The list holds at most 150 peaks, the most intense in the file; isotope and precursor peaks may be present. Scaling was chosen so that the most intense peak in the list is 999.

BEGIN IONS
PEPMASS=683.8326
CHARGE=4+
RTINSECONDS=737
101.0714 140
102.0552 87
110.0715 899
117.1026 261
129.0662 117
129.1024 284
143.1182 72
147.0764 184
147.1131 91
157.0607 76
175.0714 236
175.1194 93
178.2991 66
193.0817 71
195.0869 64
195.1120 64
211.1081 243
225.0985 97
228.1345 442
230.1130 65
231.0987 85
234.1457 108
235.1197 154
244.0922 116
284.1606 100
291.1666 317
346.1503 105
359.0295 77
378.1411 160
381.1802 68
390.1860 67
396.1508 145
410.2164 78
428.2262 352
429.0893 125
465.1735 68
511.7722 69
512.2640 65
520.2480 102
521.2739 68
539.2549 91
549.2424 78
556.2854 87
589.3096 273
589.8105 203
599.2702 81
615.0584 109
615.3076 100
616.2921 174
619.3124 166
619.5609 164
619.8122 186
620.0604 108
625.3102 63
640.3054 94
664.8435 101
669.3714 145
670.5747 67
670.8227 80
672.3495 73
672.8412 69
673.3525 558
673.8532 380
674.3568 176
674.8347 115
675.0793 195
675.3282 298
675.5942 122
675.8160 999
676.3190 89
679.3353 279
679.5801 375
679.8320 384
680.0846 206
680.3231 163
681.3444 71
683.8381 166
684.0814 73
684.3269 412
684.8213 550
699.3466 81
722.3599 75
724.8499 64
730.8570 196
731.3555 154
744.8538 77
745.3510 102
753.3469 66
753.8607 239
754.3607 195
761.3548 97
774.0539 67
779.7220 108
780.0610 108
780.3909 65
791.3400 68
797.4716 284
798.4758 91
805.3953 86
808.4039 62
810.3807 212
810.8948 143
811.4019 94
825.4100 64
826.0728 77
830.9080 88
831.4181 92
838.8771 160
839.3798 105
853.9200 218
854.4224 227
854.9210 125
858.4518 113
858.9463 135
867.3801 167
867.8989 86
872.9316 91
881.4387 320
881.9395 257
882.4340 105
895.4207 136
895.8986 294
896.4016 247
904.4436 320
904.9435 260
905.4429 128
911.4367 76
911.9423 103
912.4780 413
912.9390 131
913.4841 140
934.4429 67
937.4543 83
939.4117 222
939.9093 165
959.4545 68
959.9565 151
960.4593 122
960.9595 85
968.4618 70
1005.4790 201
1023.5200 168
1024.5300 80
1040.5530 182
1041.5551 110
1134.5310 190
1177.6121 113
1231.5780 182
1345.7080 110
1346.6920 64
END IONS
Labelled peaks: nothing assigned
Best hit: unidentified

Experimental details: Sample species: Homo sapiens. Conditions of this sample: material: sperm; extract: acid-extracted protamines, gel bands of protamine 1 and 2. Digestion enzyme: trypsin. Instrument = Orbitrap Fusion Lumos.